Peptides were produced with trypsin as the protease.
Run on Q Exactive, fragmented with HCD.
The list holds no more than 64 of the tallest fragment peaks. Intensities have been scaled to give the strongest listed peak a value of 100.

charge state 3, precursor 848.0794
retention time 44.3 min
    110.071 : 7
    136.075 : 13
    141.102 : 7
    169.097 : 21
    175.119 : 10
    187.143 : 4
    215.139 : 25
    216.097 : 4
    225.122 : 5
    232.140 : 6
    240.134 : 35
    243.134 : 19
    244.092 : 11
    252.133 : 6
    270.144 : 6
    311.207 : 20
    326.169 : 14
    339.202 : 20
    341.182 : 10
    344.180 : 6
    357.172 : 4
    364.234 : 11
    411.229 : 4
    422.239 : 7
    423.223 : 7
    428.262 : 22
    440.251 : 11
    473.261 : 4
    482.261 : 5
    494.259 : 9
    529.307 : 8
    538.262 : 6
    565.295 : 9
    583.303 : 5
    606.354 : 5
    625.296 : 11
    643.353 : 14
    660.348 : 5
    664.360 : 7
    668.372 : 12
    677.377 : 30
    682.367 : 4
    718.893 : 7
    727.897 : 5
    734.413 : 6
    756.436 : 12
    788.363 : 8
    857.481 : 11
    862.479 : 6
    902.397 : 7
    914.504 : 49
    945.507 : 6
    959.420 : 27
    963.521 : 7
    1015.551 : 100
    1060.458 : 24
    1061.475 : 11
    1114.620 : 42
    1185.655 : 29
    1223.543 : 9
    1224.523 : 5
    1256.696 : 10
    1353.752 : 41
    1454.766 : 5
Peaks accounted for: 175.119 -> y1 +R, 538.262 -> y4 +SFE, 625.296 -> y5 +S, 788.363 -> y6 +Y, 902.397 -> y7 +N, 959.420 -> y8 +G, 1060.458 -> y9 +T, 1223.543 -> y10 +Y, 364.234 -> b3 +ILH, 606.354 -> b5 +IE, 734.413 -> b6 +Q, 862.479 -> b7 +Q, 963.521 -> b8 +T, 482.261 -> b8++, 660.348 -> b11++ +LNE, 423.223 -> b7-NH3++, 945.507 -> b8-H2O, 473.261 -> b8-H2O++, 110.071 -> H immonium, 136.075 -> Y immonium
Plausible peptides:
* ILHIEQQTLNEYTGNYSSFER	tentative
* ILHIEQQTINEYTGNYSSFER	tentative
Mass alone cannot separate the I and L versions.
Measured neutral mass: 2541.216 Da